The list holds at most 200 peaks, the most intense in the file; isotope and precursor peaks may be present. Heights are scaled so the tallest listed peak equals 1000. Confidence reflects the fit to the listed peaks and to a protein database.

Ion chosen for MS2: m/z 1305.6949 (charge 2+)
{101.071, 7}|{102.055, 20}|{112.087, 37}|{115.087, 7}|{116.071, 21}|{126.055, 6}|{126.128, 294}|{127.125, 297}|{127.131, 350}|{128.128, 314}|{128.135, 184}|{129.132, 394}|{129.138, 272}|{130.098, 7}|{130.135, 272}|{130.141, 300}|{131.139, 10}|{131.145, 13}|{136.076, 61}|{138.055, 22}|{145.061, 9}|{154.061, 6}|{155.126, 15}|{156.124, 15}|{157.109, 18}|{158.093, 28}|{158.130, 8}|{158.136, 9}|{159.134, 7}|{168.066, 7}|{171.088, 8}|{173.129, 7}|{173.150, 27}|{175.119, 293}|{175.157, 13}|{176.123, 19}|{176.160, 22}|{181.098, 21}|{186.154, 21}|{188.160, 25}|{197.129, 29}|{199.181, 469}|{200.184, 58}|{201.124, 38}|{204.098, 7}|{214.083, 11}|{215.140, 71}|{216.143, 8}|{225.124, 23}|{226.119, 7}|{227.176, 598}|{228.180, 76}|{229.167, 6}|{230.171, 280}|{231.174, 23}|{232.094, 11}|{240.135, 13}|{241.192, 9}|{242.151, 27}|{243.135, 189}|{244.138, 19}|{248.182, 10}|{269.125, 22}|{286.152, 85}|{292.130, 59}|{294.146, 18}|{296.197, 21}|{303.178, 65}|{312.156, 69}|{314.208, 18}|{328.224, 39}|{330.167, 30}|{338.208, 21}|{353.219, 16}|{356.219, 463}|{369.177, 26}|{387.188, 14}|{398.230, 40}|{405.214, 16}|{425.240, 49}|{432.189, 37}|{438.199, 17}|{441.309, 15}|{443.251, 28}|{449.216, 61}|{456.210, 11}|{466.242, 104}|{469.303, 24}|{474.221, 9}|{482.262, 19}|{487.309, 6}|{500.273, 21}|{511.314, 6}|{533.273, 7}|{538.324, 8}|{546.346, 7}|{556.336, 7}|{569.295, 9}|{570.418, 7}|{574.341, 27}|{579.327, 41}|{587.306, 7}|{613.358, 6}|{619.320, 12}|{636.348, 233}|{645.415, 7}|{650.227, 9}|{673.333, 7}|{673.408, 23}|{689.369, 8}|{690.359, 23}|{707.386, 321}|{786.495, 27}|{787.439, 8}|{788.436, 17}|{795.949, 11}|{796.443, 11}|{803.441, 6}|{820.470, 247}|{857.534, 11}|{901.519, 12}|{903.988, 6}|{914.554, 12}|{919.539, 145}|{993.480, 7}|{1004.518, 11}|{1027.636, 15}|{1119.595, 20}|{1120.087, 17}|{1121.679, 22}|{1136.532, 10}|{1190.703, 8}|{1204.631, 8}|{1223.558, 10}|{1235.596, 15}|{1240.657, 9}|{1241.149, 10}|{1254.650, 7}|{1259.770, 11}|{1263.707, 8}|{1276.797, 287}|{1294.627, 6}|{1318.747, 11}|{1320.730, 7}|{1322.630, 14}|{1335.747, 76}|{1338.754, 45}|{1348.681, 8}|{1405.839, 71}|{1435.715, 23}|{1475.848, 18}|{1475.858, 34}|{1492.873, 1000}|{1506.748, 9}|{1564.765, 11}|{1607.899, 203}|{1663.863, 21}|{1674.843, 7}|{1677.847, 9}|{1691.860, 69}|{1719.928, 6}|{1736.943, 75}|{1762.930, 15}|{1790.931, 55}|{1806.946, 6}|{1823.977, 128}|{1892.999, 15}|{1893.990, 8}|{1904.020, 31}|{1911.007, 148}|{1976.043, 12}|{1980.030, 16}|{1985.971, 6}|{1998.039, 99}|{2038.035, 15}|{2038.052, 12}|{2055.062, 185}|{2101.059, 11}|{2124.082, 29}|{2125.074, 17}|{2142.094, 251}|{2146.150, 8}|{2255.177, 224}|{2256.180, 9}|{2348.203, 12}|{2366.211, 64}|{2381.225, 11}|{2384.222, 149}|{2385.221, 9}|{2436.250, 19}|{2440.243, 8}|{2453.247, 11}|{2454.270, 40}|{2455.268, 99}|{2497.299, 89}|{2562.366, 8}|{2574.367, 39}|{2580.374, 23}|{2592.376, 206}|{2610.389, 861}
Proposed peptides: {"ILELSGSSSEDSEK(+229.16)VIAGLYQR": "99%"}
Modified residues: a TMT 6/10/11-plex tag on K14
Precursor mass error: +0.1 ppm
Matched intensity: 86%
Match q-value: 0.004
Protein: DNA-dependent protein kinase catalytic subunit (PRKDC, P78527)
Position in protein: 3359-3380
Assignments: imm. Q (101.07) | imm. E (102.06) | imm. R-NH3 (112.09) | reporter (126.13) | reporter (127.13) | reporter (127.13) | reporter (128.13) | reporter (128.14) | reporter (129.13) | reporter (129.14) | reporter (130.14) | reporter (130.14) | reporter (131.14) | reporter (131.15) | imm. Y (136.08) | int(SG) (145.06) | y1-H2O (157.11) | y1-NH3 (158.09) | int(LS-CO) (173.13) | y1 (175.12) | y1 13C (176.12) | a2 (199.18) | a2 13C (200.18) | int(LS) (201.12) | int(SGS-H2O) (214.08) | int(LE-CO) (215.14) | int(LE-CO) 13C (216.14) | int(LE-H2O) (225.12) | b2 (227.18) | b2 13C (228.18) | intact tag (230.17) | intact tag 13C (231.17) | int(SGS) (232.09) | int(IAG) (242.15) | int(LE) (243.14) | int(LE) 13C (244.14) | y2-NH3 (286.15) | int(YQ) (292.13) | y2 (303.18) | int(ELS-H2O) (312.16) | a3 (328.22) | int(ELS) (330.17) | b3-H2O (338.21) | b3 (356.22) | int(ELSG) (387.19) | int(LYQ) (405.21) | a4 (441.31) | int(LELS) (443.25) | y3-NH3 (449.22) | y3 (466.24) | b4 (469.30) | int(EK(+229.16)) (487.31) | b5-H2O (538.32) | b5 (556.34) | int(K(+229.16)VI) (570.42) | int(SEK(+229.16)) (574.34) | y4 (579.33) | b6 (613.36) | y5-NH3 (619.32) | y5 (636.35) | int(SEK(+229.16)V) (673.41) | int(DSEK(+229.16)) (689.37) | y6-NH3 (690.36) | y6 (707.39) | y7-NH3 (803.44) | y7 (820.47) | y8 (919.54) | y9-NH3 (1259.77) | y9 (1276.80) | y10 (1405.84) | y11-NH3 (1475.85) | y11 (1492.87) | y12 (1607.90) | a14 (1663.86) | b14-NH3 (1674.84) | b14 (1691.86) | y13-NH3 (1719.93) | y13 (1736.94) | a15 (1762.93) | b15 (1790.93) | y14-NH3 (1806.95) | y14 (1823.98) | y15-H2O (1893.00) | y15-H2O 13C (1893.99) | b16 (1904.02) | y15 (1911.01) | y16-H2O (1980.03) | y16 (1998.04) | y17-NH3 (2038.04) | y17 (2055.06) | y18-H2O (2124.08) | y18-H2O 13C (2125.07) | y18 (2142.09) | y19 (2255.18) | y19 13C (2256.18) | y20-H2O (2366.21) | y20 (2384.22) | y20 13C (2385.22) | y21 (2497.30) | precursor (2610.39)

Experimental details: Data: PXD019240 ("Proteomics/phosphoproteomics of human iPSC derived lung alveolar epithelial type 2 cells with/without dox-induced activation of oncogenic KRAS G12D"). The origin of the sample is Homo sapiens. Conditions of this sample: strain: iPSC line with NKX2-1 GFP and SFTPC tdTomato reporters; material: iPSC-derived alveolar epithelial type 2 cells; genotype: doxycycline-inducible KRAS G12D in AAVS1; extract: whole proteome; tmt mix: doxycycline vs vehicle. Digestion was done with trypsin. Measurements were performed with Q Exactive HF-X as the instrument. Where isotope peaks gave a fragment's charge, it was converted to its singly charged m/z.